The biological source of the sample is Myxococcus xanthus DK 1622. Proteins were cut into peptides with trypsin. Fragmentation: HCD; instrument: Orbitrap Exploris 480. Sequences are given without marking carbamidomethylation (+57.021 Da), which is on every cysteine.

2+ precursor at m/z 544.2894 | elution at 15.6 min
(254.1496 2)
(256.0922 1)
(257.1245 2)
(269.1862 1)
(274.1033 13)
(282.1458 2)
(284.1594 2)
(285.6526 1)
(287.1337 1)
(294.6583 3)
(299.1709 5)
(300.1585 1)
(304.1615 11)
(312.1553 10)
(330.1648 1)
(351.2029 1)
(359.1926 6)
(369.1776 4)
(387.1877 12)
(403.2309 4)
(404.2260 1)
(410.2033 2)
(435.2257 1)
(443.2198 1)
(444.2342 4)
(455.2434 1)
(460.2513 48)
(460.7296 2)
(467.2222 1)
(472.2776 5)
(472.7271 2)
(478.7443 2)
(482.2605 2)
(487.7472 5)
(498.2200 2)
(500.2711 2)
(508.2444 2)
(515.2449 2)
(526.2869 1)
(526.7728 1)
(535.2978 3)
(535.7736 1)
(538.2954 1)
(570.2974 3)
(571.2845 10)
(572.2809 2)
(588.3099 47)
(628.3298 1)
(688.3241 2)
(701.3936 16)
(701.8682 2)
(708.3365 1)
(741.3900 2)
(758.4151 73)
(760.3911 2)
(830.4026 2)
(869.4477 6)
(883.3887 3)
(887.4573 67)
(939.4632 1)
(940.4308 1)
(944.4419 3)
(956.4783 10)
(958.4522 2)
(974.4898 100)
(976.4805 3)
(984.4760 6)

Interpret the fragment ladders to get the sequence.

At charge 2+, a precursor m/z of 544.2894 gives a neutral mass of 1086.564 Da.

Take water plus a proton (19.018) as the start and read the y series from the C-terminus:
y2 304.1615: +285.1437 = a gap that could be E + R, or V + W
y3 403.2309: +99.0694 = V
y4 460.2513: +57.0204 = G
y5 588.3099: +128.0586 = Q
y6 701.3936: +113.0837 = L/I
y7 758.4151: +57.0215 = G
y8 887.4573: +129.0422 = E
y9 974.4898: +87.0325 = S
The whole peptide (MH+) lies 113.08 above the last y ion, matching L/I

b-ion series, N-terminus onward, starting at 1.007 (a proton):
b 330.1648: +329.1575 = a gap, not read here
b 387.1877: +57.0229 = G
b 500.2711: +113.0834 = L/I
b 628.3298: +128.0587 = Q

That gives LSEGLQGV{285.1437}; these steps do not settle the rest. Each L may be isoleucine.

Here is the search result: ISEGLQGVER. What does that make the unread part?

ER accounts for the 285.1437 gap (calc. 285.144).
Its calculated mass is 1086.567 Da, and the precursor gives 1086.564.

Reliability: 99%
Ion assignments: 974.4898 y9, 758.4151 y7, 887.4573 y8, 460.2513 y4, 588.3099 y5, 701.3936 y6, 274.1033 int(SEG), 387.1877 b4, 304.1615 y2, 956.4783 y9-H2O, 571.2845 y5-NH3, 312.1553 b3-H2O, 359.1926 a4, 869.4477 y8-H2O, 472.2776 a5, 487.7472 y9(2+), 299.1709 int(GLQ), 369.1776 b4-H2O, 403.2309 y3, 444.2342 y8(2+), 294.6583 y5(2+), 570.2974 y5-H2O, 478.7443 y9-H2O(2+), 741.3900 y7-NH3, 482.2605 b5-H2O, 500.2711 b5, 535.7736 precursor-NH3(2+), 285.6526 y5-H2O(2+), 256.0922 int(SEG-H2O), 628.3298 b6, 351.2029 y6(2+), 435.2257 y8-H2O(2+), 330.1648 b3, 287.1337 y2-NH3, 443.2198 y4-NH3